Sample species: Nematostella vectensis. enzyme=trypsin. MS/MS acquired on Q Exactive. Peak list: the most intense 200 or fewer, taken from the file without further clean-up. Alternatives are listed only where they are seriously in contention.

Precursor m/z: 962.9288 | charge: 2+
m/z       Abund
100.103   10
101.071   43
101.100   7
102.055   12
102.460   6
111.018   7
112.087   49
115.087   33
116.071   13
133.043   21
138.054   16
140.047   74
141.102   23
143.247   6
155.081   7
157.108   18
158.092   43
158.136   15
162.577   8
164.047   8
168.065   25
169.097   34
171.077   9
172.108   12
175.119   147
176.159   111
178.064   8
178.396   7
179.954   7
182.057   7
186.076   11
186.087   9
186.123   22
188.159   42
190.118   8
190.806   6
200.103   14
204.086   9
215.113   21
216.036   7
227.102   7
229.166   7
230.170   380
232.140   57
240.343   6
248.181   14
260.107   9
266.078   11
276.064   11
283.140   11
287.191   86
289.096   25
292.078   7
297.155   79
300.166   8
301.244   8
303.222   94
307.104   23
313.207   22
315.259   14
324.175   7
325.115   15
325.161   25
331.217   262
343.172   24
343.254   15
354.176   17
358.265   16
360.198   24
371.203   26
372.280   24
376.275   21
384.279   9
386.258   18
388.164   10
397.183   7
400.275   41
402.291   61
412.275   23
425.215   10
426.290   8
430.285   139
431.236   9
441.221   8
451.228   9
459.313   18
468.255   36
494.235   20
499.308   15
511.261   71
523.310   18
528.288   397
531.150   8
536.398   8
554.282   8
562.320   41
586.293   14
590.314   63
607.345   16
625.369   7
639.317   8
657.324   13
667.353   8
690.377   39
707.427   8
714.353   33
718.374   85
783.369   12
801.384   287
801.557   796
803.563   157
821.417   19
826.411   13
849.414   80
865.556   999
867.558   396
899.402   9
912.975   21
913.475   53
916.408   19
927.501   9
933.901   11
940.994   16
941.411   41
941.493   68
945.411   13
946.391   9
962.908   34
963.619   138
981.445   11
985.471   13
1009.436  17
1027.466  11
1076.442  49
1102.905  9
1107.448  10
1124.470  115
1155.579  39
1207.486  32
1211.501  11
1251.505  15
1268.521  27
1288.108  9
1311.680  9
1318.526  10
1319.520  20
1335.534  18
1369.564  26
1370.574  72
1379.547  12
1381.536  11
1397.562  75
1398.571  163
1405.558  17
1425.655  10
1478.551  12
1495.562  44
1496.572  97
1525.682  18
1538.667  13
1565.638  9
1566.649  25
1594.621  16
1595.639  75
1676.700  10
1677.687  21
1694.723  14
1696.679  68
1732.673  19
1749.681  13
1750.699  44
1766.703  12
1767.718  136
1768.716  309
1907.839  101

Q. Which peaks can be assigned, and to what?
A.
- y1+, 175.119
- y2+, 232.140
- y3+, 360.198
- y4+, 431.236
- y5+, 528.288
- y6+, 657.324
- y7+, 714.353
- y8+, 801.384
- y9+, 916.408
- y10+, 1076.442
- y11+, 1207.486
- y12+, 1335.534
- y13+, 1495.562
- y14+, 1594.621
- b1+, 331.217
- b2+, 430.285
- b3+, 590.314
- b4+, 718.374
- b5+, 849.414
- b6+, 1009.436
- b7+, 1124.470
- b8+, 1211.501
- b9+, 1268.521
- b10+, 1397.562
- y1-H2O+, 157.108
- y1-NH3+, 158.092
- y2-NH3+, 215.113
- y3-NH3+, 343.172
- y5-NH3+, 511.261
- y6-H2O+, 639.317
- y8-H2O+, 783.369
- y13-NH3+, 1478.551
- b2-H2O+, 412.275
- b7-NH3+, 1107.448
- b9-NH3+, 1251.505
- b10-H2O+, 1379.547
- b13-NH3+, 1676.700
- a1+, 303.222
- a2+, 402.291
- a3+, 562.320
- a4+, 690.377
- a5+, 821.417
- a6+, 981.445
- a10+, 1369.564
- internal-PAQ, 297.155
- internal-PAQG, 354.176
- internal-VC[+57.0215]Q, 388.164
- Q immonium, 101.071
- E immonium, 102.055
- R-NH3 immonium, 112.087
- C(cam) immonium, 133.043
- whole tag, 230.170

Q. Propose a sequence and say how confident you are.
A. [+229.1629]-TVC[+57.0215]QMC[+57.0215]DSGEPAQGR (confidence 99%)

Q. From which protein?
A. Uncharacterized protein (NEMVEDRAFT_v1g217091, A7ST50), residues 101 to 115; it is shared, with other genes numbering 7.

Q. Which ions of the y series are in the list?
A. y1, y2, y3, y4, y5, y6, y7, y8, y9, y10, y11, y12, y13 and y14.

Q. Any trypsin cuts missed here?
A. None present.